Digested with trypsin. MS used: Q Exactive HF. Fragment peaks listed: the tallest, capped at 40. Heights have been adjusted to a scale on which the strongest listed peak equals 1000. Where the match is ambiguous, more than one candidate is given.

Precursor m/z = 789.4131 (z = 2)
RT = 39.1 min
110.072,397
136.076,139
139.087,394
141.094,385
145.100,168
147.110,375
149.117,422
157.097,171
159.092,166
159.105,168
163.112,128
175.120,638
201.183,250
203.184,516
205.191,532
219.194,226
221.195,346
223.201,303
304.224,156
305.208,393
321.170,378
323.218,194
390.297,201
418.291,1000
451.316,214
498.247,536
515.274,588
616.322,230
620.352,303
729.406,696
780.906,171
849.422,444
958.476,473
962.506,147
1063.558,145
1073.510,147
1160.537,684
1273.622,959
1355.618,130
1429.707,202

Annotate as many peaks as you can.
y1 (175.12); y4 (515.27); y5 (616.32); y6 (729.41); y8 (958.48); y9 (1073.51); y10 (1160.54); b3 (620.35); b5 (849.42); b6 (962.51); b7 (1063.56); y4-NH3 (498.25); precursor-NH3^2 (780.91); imm W (159.09)

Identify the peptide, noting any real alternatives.
(itraq8)-LSDNDITPGWR (confidence 0.99)

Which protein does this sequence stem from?
Uncharacterized protein (C7M84_021339, A0A3R7NEK6), residues 479 to 489.

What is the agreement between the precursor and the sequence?
The theoretical m/z is 789.4149, which gives an error of -2.3 ppm.